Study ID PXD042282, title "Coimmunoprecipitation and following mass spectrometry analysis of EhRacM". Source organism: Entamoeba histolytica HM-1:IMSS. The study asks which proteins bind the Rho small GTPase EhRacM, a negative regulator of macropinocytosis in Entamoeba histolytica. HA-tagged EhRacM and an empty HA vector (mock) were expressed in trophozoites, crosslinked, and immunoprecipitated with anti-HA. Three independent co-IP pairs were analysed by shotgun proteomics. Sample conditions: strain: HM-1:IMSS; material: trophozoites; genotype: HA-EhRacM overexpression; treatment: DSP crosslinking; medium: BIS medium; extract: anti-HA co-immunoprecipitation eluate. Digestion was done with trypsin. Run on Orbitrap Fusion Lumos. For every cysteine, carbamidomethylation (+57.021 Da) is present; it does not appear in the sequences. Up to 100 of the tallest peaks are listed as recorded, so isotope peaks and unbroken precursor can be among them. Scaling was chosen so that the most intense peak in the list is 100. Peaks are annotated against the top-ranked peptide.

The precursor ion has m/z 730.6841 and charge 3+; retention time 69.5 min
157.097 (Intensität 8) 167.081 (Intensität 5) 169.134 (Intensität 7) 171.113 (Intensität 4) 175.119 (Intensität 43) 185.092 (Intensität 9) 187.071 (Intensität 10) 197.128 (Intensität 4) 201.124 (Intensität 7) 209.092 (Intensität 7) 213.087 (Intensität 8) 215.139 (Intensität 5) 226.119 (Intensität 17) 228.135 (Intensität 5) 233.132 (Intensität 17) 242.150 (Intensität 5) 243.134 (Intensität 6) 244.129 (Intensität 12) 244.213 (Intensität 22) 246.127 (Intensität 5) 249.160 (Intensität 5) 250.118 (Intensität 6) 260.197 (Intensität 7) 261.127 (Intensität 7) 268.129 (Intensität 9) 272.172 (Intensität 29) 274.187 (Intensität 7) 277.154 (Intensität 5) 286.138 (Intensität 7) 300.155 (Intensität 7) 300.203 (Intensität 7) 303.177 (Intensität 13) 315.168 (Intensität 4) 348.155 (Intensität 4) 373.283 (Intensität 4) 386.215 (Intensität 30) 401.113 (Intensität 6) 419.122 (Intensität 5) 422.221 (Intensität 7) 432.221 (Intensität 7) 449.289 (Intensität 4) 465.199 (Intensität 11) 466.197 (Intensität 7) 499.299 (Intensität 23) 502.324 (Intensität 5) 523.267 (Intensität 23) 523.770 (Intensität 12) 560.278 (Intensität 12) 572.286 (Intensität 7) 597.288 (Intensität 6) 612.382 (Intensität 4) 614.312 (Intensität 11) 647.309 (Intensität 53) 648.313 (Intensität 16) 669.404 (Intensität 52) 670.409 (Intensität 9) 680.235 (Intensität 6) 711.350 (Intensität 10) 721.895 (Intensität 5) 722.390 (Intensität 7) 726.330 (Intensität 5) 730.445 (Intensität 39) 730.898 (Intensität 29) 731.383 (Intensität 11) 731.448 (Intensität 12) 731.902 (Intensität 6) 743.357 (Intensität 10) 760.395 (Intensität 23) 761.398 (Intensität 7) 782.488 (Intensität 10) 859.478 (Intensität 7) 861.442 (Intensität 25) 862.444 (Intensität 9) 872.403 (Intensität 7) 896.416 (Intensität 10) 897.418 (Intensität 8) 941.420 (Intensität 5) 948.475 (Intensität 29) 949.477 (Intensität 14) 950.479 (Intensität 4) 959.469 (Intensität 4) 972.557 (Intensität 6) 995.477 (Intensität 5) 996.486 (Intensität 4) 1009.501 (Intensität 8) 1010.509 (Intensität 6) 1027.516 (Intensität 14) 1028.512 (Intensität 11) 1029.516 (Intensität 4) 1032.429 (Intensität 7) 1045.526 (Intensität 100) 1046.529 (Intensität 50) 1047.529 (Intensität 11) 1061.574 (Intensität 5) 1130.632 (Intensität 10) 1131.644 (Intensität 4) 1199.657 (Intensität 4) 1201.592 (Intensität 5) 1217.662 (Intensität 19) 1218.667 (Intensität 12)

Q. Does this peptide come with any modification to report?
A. Modifications to report: none.

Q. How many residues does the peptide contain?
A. 19 residues long.

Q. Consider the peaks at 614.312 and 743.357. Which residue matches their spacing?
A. The interval measures 129.045 and matches glutamate (E), residue mass 129.043.

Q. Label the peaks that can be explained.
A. 175.119 is y1 +R; 303.177 is y2 +Q; 432.221 is y3 +E; 560.278 is y4 +Q; 647.309 is y5 +S; 760.395 is y6 +L; 861.442 is y7 +T; 948.475 is y8 +S; 1045.526 is y9 +P; 523.267 is y9^2; 187.071 is b2 +AD; 300.155 is b3 +L; 614.312 is b6 +SNL; 743.357 is b7 +E; 872.403 is b8 +E; 1032.429 is b9 +C; 422.221 is y7-18^2; 1027.516 is y9-18; 597.288 is b6-17; 726.330 is b7-17; 157.097 is PS-28 internal; 167.081 is PS-18 internal; 185.092 is PS internal; 197.128 is TL-18 internal; 201.124 is LS internal; 215.139 is TL internal; 228.135 is NL internal; 243.134 is LE internal; 268.129 is PST-18 internal; 286.138 is PST internal; 315.168 is LSN internal; 401.113 is EEC-18 internal; 419.122 is EEC internal; 523.770 is y9^2 13C; 648.313 is y5 13C; 761.398 is y6 13C; 862.444 is y7 13C; 949.477 is y8 13C; 950.479 is y8 13C2; 1028.512 is y9-18 13C; 1029.516 is y9-18 13C2; 1046.529 is y9 13C; 1047.529 is y9 13C2

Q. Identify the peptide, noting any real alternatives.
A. {"ADLSNLEECLPSTLSQEQR": "high"}

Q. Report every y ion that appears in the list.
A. y1, y2, y3, y4, y5, y6, y7, y8 and y9.